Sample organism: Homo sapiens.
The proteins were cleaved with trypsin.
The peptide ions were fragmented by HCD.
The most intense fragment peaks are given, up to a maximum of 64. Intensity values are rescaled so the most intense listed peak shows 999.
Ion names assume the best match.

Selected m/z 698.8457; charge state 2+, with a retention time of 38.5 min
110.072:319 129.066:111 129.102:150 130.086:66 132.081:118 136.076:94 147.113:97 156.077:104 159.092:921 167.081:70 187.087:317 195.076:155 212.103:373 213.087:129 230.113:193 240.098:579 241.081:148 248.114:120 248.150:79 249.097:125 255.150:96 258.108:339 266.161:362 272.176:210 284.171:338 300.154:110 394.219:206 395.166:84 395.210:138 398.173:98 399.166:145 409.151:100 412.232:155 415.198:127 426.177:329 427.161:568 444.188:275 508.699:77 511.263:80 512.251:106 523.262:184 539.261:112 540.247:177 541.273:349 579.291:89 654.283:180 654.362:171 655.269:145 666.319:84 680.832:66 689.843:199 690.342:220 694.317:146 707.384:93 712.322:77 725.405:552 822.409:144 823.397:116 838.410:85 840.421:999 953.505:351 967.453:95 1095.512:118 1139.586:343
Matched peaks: 147.113 (y(1)+), 284.171 (y(2)+), 412.232 (y(3)+), 541.273 (y(4)+), 654.362 (y(5)+), 840.421 (y(7)+), 953.505 (y(8)+), 1139.586 (y(9)+), 258.108 (b(2)+), 444.188 (b(3)+), 129.102 (y(1)-H2O+), 130.086 (y(1)-NH3+), 266.161 (y(2)-H2O+), 394.219 (y(3)-H2O+), 523.262 (y(4)-H2O+), 707.384 (y(6)-H2O+), 822.409 (y(7)-H2O+), 823.397 (y(7)-NH3+), 240.098 (b(2)-H2O+), 241.081 (b(2)-NH3+), 426.177 (b(3)-H2O+), 427.161 (b(3)-NH3+), 539.261 (b(4)-H2O+), 540.247 (b(4)-NH3+), 654.283 (b(5)-H2O+), 655.269 (b(5)-NH3+), 838.410 (b(7)-H2O+), 967.453 (b(8)-H2O+), 1095.512 (b(9)-H2O+), 230.113 (a(2)+), 689.843 (p-H2O++), 300.154 (int(IDA)), 395.166 (int(EQH)), 415.198 (int(WID)), 110.072 (imm. H), 159.092 (imm. W), 690.342 (p-H2O++ isotope)
Likeliest peptide: QQ(deam)WIDAIEQHK
Probability: 0.95
Precursor mass error: -1.0 ppm | Intensity explained: 71% | Bond coverage: 8 of 10 | From protein: Ceramide transfer protein (CERT1, Q9Y5P4) | Location: 106-116 | Species: Homo sapiens | Neutral mass: 1395.677 Da | Residues whose order the peaks leave open: Q1-Q2, D5-A6